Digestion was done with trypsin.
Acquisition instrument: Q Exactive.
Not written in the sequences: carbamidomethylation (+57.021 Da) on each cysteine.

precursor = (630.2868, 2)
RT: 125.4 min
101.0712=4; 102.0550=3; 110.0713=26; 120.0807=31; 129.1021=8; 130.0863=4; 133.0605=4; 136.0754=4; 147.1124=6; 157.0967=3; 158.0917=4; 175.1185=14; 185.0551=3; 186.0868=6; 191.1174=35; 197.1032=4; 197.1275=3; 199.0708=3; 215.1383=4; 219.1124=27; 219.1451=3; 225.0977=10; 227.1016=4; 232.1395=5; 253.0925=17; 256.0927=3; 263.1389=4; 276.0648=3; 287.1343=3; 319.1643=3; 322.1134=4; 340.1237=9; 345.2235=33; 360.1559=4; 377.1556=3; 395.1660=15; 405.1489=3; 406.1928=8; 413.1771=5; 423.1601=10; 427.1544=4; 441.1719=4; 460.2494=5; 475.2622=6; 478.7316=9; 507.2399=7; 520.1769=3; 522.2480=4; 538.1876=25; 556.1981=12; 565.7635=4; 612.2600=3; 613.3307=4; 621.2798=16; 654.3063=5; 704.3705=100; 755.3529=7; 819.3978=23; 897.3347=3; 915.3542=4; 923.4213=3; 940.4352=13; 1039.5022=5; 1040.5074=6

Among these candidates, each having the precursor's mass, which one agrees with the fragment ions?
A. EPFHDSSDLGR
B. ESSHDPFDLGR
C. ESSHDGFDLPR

Final answer: B, ESSHDPFDLGR. Matched b and y ions by option: 7 for A, 12 for B and 8 for C.

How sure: very strong
Interpreted peaks:
704.3705	y6
345.2235	y3
120.0807	F immonium
110.0713	H immonium
538.1876	b5-H2O
819.3978	y7
253.0925	int HD
621.2798	precursor-H2O++
175.1185	y1
556.1981	b5
225.0977	int SH
423.1601	b4-H2O
478.7316	y8++
340.1237	int SHD
460.2494	y4
232.1395	y2
413.1771	a4
522.2480	y9++
565.7635	y10++
441.1719	b4
915.3542	b8
360.1559	int DPF
322.1134	int SHD-H2O
427.1544	int SSHD
197.1032	int SH-CO
158.0917	y1-NH3
897.3347	b8-H2O
199.0708	b2-H2O
102.0550	a1
Probably mixed in: AFVGQTFTSGDK (2+, m/z 629.31): y1 147.1124, b2 219.1124, y4 406.1928, y5 507.2399, y6 654.3063, y7 755.3529, y9 940.4352, y10 1039.5022